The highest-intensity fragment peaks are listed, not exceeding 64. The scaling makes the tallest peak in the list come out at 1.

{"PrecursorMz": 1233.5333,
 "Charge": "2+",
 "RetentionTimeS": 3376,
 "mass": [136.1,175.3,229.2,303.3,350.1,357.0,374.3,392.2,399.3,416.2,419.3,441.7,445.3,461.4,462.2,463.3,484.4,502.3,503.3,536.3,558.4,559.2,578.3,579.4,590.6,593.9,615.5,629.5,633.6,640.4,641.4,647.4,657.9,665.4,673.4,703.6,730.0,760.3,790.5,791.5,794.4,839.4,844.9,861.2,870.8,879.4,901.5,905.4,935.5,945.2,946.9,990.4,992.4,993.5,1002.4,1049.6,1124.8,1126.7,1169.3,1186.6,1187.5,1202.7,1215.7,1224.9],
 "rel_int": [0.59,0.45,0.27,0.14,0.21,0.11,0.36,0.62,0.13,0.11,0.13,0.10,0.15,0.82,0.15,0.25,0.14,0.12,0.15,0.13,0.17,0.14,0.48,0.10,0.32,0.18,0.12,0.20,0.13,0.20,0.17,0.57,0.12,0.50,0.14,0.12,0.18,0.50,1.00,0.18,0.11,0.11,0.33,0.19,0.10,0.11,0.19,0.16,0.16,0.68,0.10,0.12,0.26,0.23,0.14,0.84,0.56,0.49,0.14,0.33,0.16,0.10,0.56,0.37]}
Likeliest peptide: [Acetyl]-ADYADSLTENGTHGSDSLESAQR - probable, 90%
Modified residues: acetylation on the N-terminus; Monoisotopic mass: 2465.0579 Da; Precursor error: -2.4 ppm; Intensity explained: 65%; Backbone bonds with an ion: 18 of 22; Neutral mass: 2465.052 Da; Stretches of unproven order: A1-D2, N10-T12, S17-L18
Peak assignments: 790.5 = y7+ | 1049.6 = y10+ | 461.4 = y4+ | 945.2 = y18++ | 392.2 = b3+ | 136.1 = imm Y | 647.4 = b6-H2O+ | 665.4 = b6+ | 578.3 = b5+ | 175.3 = y1+ | 1224.9 = parent-H2O++ | 374.3 = y3+ | 1186.6 = y11+ | 844.9 = y16++ | 590.6 = y5+ | 229.2 = b2+ | 992.4 = y9+ | 463.3 = b4+ | 901.5 = y17++ | 730.0 = y14++ | 593.9 = y11++ | 791.5 = y7+ 13C | 905.4 = y8+ | 1187.5 = y11+ 13C | 445.3 = b4-H2O+ | 462.2 = y4+ 13C | 303.3 = y2+ | 1002.4 = y19++ | 990.4 = b9-H2O+ | 794.4 = y15++ | 879.4 = b8+ | 579.4 = b5+ 13C

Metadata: Taxon: Salmonella phage SPN3US. Sample conditions: material: cells; medium: M9CA medium with glucose. Digest: trypsin. Acquired on Orbitrap Fusion Lumos. MS2 resolution: low (0.5 m/z tolerance).